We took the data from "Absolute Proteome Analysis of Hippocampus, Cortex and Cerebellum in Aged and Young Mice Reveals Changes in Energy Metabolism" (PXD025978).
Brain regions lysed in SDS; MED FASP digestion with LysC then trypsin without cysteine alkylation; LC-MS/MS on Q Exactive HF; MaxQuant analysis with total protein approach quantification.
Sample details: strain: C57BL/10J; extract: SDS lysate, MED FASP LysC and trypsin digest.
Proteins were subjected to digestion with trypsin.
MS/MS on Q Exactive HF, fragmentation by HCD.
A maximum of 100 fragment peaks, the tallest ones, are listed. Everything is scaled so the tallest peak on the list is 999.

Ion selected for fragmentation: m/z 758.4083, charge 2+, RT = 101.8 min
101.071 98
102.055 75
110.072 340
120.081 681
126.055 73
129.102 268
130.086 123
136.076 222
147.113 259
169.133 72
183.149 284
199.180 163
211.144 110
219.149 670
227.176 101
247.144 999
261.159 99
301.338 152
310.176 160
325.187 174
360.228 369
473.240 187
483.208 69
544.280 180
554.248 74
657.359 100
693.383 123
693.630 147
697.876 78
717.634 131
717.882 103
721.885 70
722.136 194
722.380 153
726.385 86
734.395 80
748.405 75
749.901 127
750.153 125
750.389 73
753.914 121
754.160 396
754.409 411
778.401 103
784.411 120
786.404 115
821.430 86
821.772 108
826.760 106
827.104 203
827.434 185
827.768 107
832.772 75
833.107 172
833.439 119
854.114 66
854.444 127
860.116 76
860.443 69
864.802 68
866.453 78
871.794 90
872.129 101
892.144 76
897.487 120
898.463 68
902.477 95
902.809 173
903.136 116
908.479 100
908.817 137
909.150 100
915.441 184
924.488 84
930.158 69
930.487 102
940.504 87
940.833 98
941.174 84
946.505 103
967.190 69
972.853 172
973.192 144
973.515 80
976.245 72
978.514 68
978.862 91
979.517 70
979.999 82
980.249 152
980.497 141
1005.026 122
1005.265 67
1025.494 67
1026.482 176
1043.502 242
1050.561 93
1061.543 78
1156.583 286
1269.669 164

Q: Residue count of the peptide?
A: Length: 12 residues.

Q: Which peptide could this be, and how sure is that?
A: VFLLQEELAYYK
Posterior probability: 0.99

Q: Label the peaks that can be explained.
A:
101.071  imm(Q)
102.055  imm(E)
120.081  imm(F)
129.102  y1-H2O+
130.086  y1-NH3+
136.076  imm(Y)
147.113  y1+
219.149  a2+
247.144  b2+
310.176  y2+
360.228  b3+
473.240  y3+
544.280  y4+
657.359  y5+
749.901  precursor-NH3++
786.404  y6+
915.441  y7+
1025.494  y8-H2O+
1026.482  y8-NH3+
1043.502  y8+
1156.583  y9+
1269.669  y10+

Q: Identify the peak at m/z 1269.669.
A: Assignment for m/z 1269.669: y10+, i.e. the last 10 residues (LLQEELAYYK), charge 1+.

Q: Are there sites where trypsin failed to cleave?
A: There are none.

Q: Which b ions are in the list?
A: b2 and b3.

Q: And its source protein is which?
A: RILP-like protein 1 (Rilpl1, Q9JJC6), residues 316 to 327.